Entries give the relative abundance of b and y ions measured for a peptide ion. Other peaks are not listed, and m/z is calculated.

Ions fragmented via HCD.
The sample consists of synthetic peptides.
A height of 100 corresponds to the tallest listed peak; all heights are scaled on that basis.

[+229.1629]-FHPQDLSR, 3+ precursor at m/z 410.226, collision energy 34
175.119 21 y1
257.652 4 b2++
262.151 9 y2
358.190 15 y6++
370.208 2 b4++
375.235 42 y3
377.239 100 b1
427.722 6 b5++
490.262 45 y4
514.298 48 b2
618.321 57 y5
715.373 22 y6

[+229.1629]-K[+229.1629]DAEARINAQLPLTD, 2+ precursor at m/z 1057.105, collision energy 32
235.092 10 y2
348.177 3 y3
445.229 41 y4
558.313 8 y5
587.428 21 b1
678.904 8 b8++
702.455 55 b2
714.422 15 b9++
773.492 5 b3
778.451 83 b10++
834.994 100 b11++
883.520 21 b12++
902.535 25 b4
940.062 46 b13++
990.586 45 b14++
1211.674 22 y11
1411.754 29 y13
1526.781 8 y14
1555.896 5 b10
1668.980 7 b11

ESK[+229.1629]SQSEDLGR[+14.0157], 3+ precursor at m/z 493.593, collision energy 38
189.135 33 y1
217.082 13 b2
246.156 22 y2
359.240 79 y3
474.267 50 y4
574.340 18 b3
603.310 32 y5
631.849 11 y9++
661.372 10 b4
690.342 100 y6
818.400 6 y7
905.432 6 y8

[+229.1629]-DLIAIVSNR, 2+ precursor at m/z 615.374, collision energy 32
175.119 48 y1
289.162 6 y2
345.197 61 b1
376.194 7 y3
458.281 44 b2
475.262 13 y4
571.365 58 b3
588.346 21 y5
642.402 96 b4
659.383 52 y6
755.486 100 b5
772.468 49 y7
854.555 46 b6
885.552 67 y8
941.587 18 b7

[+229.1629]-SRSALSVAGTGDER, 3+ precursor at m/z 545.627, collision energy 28
175.119 6 y1
304.162 67 y2
316.190 1 b4++
372.732 1 b5++
416.248 2 b6++
465.782 5 b7++
476.210 1 y4
501.301 7 b8++
529.811 3 b9++
580.335 3 b10++
608.846 2 b11++
634.279 4 y6
666.359 100 b12++
705.316 4 y7
730.881 4 b13++

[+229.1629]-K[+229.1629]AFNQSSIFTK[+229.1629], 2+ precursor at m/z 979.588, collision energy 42
376.276 62 y1
477.323 47 y2
524.321 16 b5++
567.837 22 b6++
587.428 100 b1
611.353 15 b7++
624.392 41 y3
658.465 36 b2
667.895 3 b8++
737.476 12 y4
805.534 17 b3
824.508 9 y5
911.540 9 y6
919.577 27 b4
1039.599 4 y7
1047.635 16 b5
1134.667 11 b6
1153.641 3 y8
1221.699 14 b7
1300.710 3 y9
1334.783 6 b8
1371.747 5 y10
1481.852 3 b9

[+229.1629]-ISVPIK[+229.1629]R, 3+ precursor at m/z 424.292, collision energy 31
175.119 81 y1
266.692 3 y2++
343.254 19 b1
371.760 16 y4++
421.295 6 y5++
430.286 55 b2
464.811 41 y6++
529.355 91 b3
532.377 2 y2
548.878 100 b6++
626.407 2 b4
739.492 6 b5
742.514 17 y4
841.582 2 y5
928.614 9 y6